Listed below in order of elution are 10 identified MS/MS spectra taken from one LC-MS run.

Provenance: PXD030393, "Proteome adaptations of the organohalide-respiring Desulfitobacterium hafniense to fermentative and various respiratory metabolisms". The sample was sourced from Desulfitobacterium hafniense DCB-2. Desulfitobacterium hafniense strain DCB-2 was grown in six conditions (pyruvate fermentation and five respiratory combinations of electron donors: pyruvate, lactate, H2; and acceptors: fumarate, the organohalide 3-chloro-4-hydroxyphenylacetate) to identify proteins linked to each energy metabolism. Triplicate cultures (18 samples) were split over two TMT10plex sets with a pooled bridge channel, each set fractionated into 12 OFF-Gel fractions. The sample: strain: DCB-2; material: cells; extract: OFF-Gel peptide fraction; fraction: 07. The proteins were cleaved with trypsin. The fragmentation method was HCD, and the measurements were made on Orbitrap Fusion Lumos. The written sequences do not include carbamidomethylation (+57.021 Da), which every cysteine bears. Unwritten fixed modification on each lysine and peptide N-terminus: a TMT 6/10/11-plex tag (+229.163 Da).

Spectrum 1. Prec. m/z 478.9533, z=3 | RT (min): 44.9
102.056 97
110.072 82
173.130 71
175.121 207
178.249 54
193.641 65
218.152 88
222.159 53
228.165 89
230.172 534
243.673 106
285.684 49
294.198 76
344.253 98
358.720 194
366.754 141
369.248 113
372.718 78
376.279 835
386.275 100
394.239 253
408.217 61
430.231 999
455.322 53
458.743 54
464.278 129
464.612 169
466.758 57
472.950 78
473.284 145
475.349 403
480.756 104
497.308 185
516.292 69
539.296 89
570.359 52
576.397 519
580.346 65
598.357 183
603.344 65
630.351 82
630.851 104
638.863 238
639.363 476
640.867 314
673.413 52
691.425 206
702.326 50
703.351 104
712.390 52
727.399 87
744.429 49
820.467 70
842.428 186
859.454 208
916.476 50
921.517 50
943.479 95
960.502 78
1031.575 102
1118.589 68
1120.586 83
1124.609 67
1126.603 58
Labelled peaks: 376.279 -> y1, 475.349 -> y2, 576.397 -> y3, 691.425 -> y4, 820.467 -> y5, 921.517 -> y6, 386.275 -> b1, 193.641 -> b1^2+, 744.429 -> b4, 372.718 -> b4^2+, 859.454 -> b5, 430.231 -> b5^2+, 960.502 -> b6, 480.756 -> b6^2+, 673.413 -> y4-H2O, 1031.575 -> y7-H2O, 516.292 -> y7-H2O^2+, 497.308 -> b2-NH3, 598.357 -> b3-NH3, 727.399 -> b4-NH3, 842.428 -> b5-NH3, 943.479 -> b6-NH3, 472.950 -> precursor-H2O^3+, 102.056 -> imm(E), 230.172 -> intact tag
Candidates, best first:
1) RQTEDTVK [high, 99%]
Calculated mass: 1433.8244 Da
Cleavages seen: 7 of 7
Protein match: YcdC (Dhaf_1808, B8FQG2)
Position in protein: 295-302

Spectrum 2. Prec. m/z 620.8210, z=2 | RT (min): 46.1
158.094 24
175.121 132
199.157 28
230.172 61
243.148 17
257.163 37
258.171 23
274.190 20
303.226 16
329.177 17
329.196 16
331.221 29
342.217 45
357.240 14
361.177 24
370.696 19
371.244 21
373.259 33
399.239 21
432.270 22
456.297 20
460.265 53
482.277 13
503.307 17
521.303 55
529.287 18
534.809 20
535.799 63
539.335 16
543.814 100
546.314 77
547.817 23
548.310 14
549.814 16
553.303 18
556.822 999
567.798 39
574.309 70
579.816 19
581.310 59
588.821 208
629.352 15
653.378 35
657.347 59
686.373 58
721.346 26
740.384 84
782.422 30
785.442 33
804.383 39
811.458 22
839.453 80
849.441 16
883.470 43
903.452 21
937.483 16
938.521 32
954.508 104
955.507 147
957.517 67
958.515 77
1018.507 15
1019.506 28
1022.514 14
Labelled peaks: 175.121 -> y1, 274.190 -> y2, 373.259 -> y3, 331.221 -> b1, 460.265 -> b2, 574.309 -> b3, 721.346 -> b4, 158.094 -> y1-NH3, 257.163 -> y2-NH3, 456.297 -> y4-CH4SO, 657.347 -> b4-CH4SO, 804.383 -> b5-CH4SO, 903.452 -> b6-CH4SO, 303.226 -> a1, 432.270 -> a2, 546.314 -> a3, 588.821 -> precursor-CH4SO^2+, 230.172 -> intact tag
Candidates, best first:
1) TENM[Oxidation]M[Oxidation]VVR [fairly high, 90%]
Calculated mass: 1239.6154 Da
Cleavages seen: 7 of 7
Protein match: Peptidase M24 (Dhaf_4587, B8FWU0)
Position in protein: 515-522

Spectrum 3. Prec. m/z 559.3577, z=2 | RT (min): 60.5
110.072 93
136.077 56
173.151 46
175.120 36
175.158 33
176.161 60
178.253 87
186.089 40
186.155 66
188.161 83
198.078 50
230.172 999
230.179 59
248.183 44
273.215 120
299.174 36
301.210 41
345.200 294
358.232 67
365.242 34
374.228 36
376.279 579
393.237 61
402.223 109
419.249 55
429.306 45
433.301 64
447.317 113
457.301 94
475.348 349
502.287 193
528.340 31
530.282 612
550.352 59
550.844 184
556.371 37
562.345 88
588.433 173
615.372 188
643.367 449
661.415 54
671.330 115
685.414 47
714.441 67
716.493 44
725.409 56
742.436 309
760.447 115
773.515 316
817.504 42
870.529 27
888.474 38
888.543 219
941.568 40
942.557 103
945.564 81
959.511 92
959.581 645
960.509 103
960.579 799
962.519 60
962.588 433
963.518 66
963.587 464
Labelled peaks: 376.279 -> y1, 433.301 -> y2, 562.345 -> y3, 661.415 -> y4, 817.504 -> y6, 301.210 -> b1, 358.232 -> b2, 457.301 -> b3, 556.371 -> b4, 685.414 -> b5, 742.436 -> b6, 273.215 -> a1, 429.306 -> a3, 714.441 -> a6, 550.352 -> precursor-H2O^2+, 550.844 -> precursor-NH3^2+, 230.172 -> intact tag
Candidates, best first:
1) AGVVEGK [high, 99%]
Calculated mass: 1116.6909 Da
Cleavages seen: 6 of 6
Protein match: Large ribosomal subunit protein uL10 (rplJ, B8G1V2)
Position in protein: 108-114

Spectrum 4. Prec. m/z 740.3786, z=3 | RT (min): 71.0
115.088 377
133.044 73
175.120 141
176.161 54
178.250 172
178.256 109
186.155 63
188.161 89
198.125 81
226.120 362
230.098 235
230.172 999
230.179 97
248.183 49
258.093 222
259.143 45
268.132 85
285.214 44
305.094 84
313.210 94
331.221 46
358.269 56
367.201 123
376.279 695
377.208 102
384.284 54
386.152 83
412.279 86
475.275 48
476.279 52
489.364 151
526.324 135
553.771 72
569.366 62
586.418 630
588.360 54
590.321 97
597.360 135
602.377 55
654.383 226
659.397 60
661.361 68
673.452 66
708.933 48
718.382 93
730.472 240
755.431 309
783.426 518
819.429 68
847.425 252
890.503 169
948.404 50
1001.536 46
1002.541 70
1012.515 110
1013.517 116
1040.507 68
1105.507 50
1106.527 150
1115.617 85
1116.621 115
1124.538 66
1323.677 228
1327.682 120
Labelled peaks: 376.279 -> y1, 489.364 -> y2, 586.418 -> y3, 673.452 -> y4, 730.472 -> y5, 890.503 -> y6, 1115.617 -> y8, 377.208 -> b1, 476.279 -> b2, 590.321 -> b3, 661.361 -> b4, 718.382 -> b5, 847.425 -> b6, 358.269 -> y1-H2O, 1001.536 -> y7-NH3, 412.279 -> b2-CH4SO, 526.324 -> b3-CH4SO, 597.360 -> b4-CH4SO, 654.383 -> b5-CH4SO, 783.426 -> b6-CH4SO, 1040.507 -> b8-CH4SO, 819.429 -> a6, 305.094 -> internal CGS, 386.152 -> internal CPQ, 133.044 -> imm(C(cam)), 230.172 -> intact tag, 1116.621 -> y8 isotope
Candidates, best first:
1) M[Oxidation]VNAGEPCPQCGSPLK [high, 99%]
Calculated mass: 2218.0950 Da
Cleavages seen: 13 of 15
Protein match: Proline--tRNA ligase (proS, B8FR28)
Position in protein: 388-403

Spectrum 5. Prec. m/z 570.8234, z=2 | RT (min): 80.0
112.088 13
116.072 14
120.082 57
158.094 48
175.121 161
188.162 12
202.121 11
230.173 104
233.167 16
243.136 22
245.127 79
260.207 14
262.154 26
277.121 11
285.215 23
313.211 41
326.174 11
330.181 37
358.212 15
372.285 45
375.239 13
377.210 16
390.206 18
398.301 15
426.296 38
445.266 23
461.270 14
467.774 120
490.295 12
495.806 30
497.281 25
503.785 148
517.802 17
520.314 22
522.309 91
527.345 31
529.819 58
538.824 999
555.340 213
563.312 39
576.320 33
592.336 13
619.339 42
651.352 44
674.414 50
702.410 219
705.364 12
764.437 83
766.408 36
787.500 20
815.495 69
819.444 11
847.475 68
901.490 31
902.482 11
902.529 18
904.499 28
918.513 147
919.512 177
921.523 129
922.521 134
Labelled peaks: 175.121 -> y1, 262.154 -> y2, 375.239 -> y3, 522.309 -> y4, 651.352 -> y5, 764.437 -> y6, 377.210 -> b1, 490.295 -> b2, 619.339 -> b3, 766.408 -> b4, 158.094 -> y1-NH3, 245.127 -> y2-NH3, 358.212 -> y3-NH3, 426.296 -> b2-CH4SO, 555.340 -> b3-CH4SO, 702.410 -> b4-CH4SO, 815.495 -> b5-CH4SO, 902.529 -> b6-CH4SO, 538.824 -> precursor-CH4SO^2+, 112.088 -> imm(R-NH3), 120.082 -> imm(F), 230.173 -> intact tag
Candidates, best first:
1) M[Oxidation]LEFISR [high, 99%]
Calculated mass: 1139.6212 Da
Cleavages seen: 6 of 6
Protein match: Cell division topological specificity factor (minE, B8FUT0)
Position in protein: 1-7

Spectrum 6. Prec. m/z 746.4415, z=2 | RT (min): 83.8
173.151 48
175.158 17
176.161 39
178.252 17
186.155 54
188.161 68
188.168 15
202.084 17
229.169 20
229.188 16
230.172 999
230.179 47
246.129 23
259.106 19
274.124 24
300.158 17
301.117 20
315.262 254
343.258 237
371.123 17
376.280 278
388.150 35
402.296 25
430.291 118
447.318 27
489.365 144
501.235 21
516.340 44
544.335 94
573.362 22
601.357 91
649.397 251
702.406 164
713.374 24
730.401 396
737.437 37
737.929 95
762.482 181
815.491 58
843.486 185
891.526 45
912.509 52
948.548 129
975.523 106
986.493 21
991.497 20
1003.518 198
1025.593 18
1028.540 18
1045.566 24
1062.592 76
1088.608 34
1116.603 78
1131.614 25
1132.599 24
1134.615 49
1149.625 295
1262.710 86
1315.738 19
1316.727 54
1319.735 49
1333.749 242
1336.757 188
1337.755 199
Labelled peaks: 376.280 -> y1, 489.365 -> y2, 649.397 -> y3, 762.482 -> y4, 891.526 -> y5, 948.548 -> y6, 1062.592 -> y7, 1149.625 -> y8, 343.258 -> b1, 430.291 -> b2, 544.335 -> b3, 601.357 -> b4, 730.401 -> b5, 843.486 -> b6, 1003.518 -> b7, 1116.603 -> b8, 1045.566 -> y7-NH3, 1131.614 -> y8-H2O, 1132.599 -> y8-NH3, 713.374 -> b5-NH3, 986.493 -> b7-NH3, 315.262 -> a1, 402.296 -> a2, 516.340 -> a3, 573.362 -> a4, 702.406 -> a5, 815.491 -> a6, 975.523 -> a7, 1088.608 -> a8, 737.437 -> precursor-H2O^2+, 737.929 -> precursor-NH3^2+, 202.084 -> internal SN, 246.129 -> internal LC-CO, 259.106 -> internal SNG, 274.124 -> internal LC, 300.158 -> internal GEL, 301.117 -> internal NGE, 388.150 -> internal SNGE, 230.172 -> intact tag
Candidates, best first:
1) ISNGELCLK [high, 99%]
Calculated mass: 1490.8532 Da
Cleavages seen: 8 of 8
Protein match: Ferredoxin-like protein (Dhaf_2773, B8FX78)
Position in protein: 22-30

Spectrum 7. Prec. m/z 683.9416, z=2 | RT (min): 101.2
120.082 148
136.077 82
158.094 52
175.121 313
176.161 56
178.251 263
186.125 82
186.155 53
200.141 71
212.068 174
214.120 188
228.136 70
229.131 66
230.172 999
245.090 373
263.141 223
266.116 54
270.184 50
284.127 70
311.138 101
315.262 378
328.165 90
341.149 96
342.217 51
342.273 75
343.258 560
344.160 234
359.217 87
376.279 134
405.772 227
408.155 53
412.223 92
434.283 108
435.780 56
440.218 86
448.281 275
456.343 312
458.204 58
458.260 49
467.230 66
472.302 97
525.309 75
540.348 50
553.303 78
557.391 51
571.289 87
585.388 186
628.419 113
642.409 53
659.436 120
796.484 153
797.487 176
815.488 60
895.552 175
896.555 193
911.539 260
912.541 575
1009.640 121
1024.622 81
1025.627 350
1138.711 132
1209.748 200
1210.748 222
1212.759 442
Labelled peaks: 175.121 -> y1, 628.419 -> y6, 911.539 -> y9, 1024.622 -> y10, 343.258 -> b1, 456.343 -> b2, 796.484 -> b6, 895.552 -> b7, 158.094 -> y1-NH3, 229.131 -> y2-NH3, 342.217 -> y3-NH3, 315.262 -> a1, 266.116 -> internal PGE-H2O, 270.184 -> internal GVL, 284.127 -> internal PGE, 341.149 -> internal PGEG, 440.218 -> internal PGEGV, 553.303 -> internal PGEGVL, 230.172 -> intact tag, 896.555 -> b7 isotope
Candidates, best first:
1) ILPGEGVLLAR [high, 99%]
Calculated mass: 1365.8547 Da
Cleavages seen: 6 of 10
Protein match: uroporphyrinogen-III C-methyltransferase (Dhaf_0701, B8FVX9)
Position in protein: 378-388

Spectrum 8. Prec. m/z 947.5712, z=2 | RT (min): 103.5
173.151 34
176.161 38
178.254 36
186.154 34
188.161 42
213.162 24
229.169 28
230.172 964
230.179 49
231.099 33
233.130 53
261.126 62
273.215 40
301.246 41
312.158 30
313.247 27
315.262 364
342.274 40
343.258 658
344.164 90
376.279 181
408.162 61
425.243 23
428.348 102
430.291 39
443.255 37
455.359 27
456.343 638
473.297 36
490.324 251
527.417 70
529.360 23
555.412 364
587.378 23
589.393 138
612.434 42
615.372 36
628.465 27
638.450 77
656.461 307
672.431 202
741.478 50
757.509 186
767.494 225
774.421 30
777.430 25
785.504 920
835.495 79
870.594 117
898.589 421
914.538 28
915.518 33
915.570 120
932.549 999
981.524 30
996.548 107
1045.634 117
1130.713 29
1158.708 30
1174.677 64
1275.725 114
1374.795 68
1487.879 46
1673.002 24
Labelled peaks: 376.279 -> y1, 490.324 -> y2, 589.393 -> y3, 996.548 -> y6, 343.258 -> b1, 456.343 -> b2, 555.412 -> b3, 656.461 -> b4, 785.504 -> b5, 898.589 -> b6, 1158.708 -> b8, 473.297 -> y2-NH3, 672.431 -> y4-CH4SO, 835.495 -> y5-CH4SO, 932.549 -> y6-CH4SO, 1045.634 -> y7-CH4SO, 1174.677 -> y8-CH4SO, 1275.725 -> y9-CH4SO, 1374.795 -> y10-CH4SO, 1487.879 -> y11-CH4SO, 638.450 -> b4-H2O, 767.494 -> b5-H2O, 315.262 -> a1, 428.348 -> a2, 527.417 -> a3, 628.465 -> a4, 757.509 -> a5, 870.594 -> a6, 1130.713 -> a8, 915.570 -> precursor-CH4SO^2+, 213.162 -> internal IV, 231.099 -> internal TE, 233.130 -> internal PY-CO, 261.126 -> internal PY, 408.162 -> internal PYM[Oxidation], 443.255 -> internal IVTE, 230.172 -> intact tag
Candidates, best first:
1) IIVTEIPYM[Oxidation]VNK [high, 99%]
Calculated mass: 1893.1051 Da
Cleavages seen: 10 of 11
Protein match: DNA gyrase subunit A (gyrA, B8FXX1)
Position in protein: 261-272

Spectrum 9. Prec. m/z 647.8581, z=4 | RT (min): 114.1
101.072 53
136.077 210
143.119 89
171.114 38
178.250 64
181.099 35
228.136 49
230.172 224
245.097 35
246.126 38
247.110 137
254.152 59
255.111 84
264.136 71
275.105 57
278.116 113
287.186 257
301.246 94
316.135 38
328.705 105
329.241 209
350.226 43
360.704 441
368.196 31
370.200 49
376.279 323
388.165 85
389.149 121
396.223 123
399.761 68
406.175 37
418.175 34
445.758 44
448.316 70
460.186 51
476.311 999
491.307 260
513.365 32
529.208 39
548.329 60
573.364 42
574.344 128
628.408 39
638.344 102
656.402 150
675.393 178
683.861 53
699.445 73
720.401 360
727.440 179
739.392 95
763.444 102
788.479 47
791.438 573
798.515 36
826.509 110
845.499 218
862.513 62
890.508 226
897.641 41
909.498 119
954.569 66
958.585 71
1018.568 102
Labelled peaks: 376.279 -> y1, 491.307 -> y2, 638.344 -> y3, 739.392 -> y4, 370.200 -> y4^2+, 909.498 -> y6, 329.241 -> b1, 476.311 -> b2, 573.364 -> b3, 720.401 -> b4, 791.438 -> b5, 890.508 -> b6, 1018.568 -> b7, 574.344 -> y3-CH4SO, 675.393 -> y4-CH4SO, 788.479 -> y5-CH4SO, 845.499 -> y6-CH4SO, 958.585 -> y7-CH4SO, 656.402 -> b4-CH4SO, 727.440 -> b5-CH4SO, 826.509 -> b6-CH4SO, 954.569 -> b7-CH4SO, 301.246 -> a1, 448.316 -> a2, 763.444 -> a5, 862.513 -> a6, 143.119 -> internal AV-CO, 171.114 -> internal AV, 228.136 -> internal VQ, 245.097 -> internal PM[Oxidation], 278.116 -> internal YN, 316.135 -> internal PM[Oxidation]A, 406.175 -> internal QYN, 101.072 -> imm(Q), 136.077 -> imm(Y), 230.172 -> intact tag
Candidates, best first:
1) VFPM[Oxidation]AVQYNASLIGLTM[Oxidation]DK [high, 99%]
Calculated mass: 2587.3796 Da
Cleavages seen: 12 of 18
Protein match: Dihydropteroate synthase DHPS (Dhaf_2792, B8FX97)
Position in protein: 110-128

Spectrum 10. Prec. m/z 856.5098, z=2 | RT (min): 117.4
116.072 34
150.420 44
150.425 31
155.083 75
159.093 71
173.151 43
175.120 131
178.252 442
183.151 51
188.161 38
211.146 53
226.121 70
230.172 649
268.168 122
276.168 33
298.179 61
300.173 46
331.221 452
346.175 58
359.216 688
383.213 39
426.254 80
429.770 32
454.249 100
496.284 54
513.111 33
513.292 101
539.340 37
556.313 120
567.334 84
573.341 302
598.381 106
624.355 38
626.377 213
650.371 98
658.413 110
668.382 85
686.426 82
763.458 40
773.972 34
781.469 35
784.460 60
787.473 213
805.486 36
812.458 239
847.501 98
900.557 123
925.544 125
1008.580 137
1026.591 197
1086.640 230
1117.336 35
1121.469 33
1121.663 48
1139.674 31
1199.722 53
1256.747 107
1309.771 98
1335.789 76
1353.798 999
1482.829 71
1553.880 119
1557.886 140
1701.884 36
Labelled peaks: 175.120 -> y1, 276.168 -> y2, 573.341 -> y5, 686.426 -> y6, 787.473 -> y7, 900.557 -> y8, 1086.640 -> y9, 1199.722 -> y10, 1256.747 -> y11, 1353.798 -> y12, 359.216 -> b1, 513.292 -> b3, 626.377 -> b4, 812.458 -> b5, 925.544 -> b6, 1026.591 -> b7, 1139.674 -> b8, 346.175 -> y3-NH3, 556.313 -> y5-NH3, 1335.789 -> y12-H2O, 1008.580 -> b7-H2O, 1121.663 -> b8-H2O, 331.221 -> a1, 598.381 -> a4, 784.460 -> a5, 847.501 -> precursor-H2O^2+, 155.083 -> internal PG, 183.151 -> internal IP-CO, 211.146 -> internal IP, 268.168 -> internal PGL, 298.179 -> internal PLS, 300.173 -> internal LW, 454.249 -> internal PGLW, 567.334 -> internal PGLWL, 668.382 -> internal PGLWLT, 159.093 -> imm(W), 230.172 -> intact tag
Candidates, best first:
1) EPGLWLTIPLSTR [high, 99%]
Calculated mass: 1710.9871 Da
Cleavages seen: 10 of 12
Protein match: Band 7 protein (Dhaf_0786, B8FWW4)
Position in protein: 74-86